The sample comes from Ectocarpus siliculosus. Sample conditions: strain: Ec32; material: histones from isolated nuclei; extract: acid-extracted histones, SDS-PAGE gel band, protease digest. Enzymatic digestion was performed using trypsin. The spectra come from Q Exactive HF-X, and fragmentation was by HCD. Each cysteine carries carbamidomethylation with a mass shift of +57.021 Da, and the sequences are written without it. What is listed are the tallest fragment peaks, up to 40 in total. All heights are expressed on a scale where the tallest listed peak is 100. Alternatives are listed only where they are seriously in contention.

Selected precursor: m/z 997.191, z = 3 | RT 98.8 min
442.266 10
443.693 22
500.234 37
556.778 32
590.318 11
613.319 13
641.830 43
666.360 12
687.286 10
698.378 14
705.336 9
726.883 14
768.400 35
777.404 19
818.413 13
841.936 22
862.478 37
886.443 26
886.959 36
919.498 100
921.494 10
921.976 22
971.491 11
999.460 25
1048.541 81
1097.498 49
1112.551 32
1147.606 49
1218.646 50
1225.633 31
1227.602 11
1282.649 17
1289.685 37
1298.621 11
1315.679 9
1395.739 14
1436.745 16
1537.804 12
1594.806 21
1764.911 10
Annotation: 443.693 = b8++, 500.234 = b9++, 556.778 = b10++, 613.319 = b11++, 641.830 = b12++, 666.360 = y5, 687.286 = b5, 698.378 = b13++, 726.883 = b14++, 768.400 = b15-H2O++, 777.404 = b15++, 841.936 = b16-H2O++, 862.478 = y7, 919.498 = y8, 921.976 = b18++, 999.460 = b9, 1048.541 = y9, 1112.551 = b10, 1147.606 = y10, 1218.646 = y11, 1225.633 = b11, 1282.649 = b12, 1289.685 = y12, 1395.739 = b13, 1436.745 = y13, 1537.804 = y14, 1594.806 = y15, 1764.911 = y17
Leading candidate: DRHYDAGALLLGLGTFAAVEGPVNTYLR
Estimated probability: 99%
Modifications: none; Elemental formula: C135H209N37O40; Source protein: Uncharacterized protein (Esi_0211_0025, D7FR78); Residues: 222-249; Observed mass: 2988.551 Da; Order not fixed by the main ion series: D1-D5, A6-A8, P22-V23, N24-R28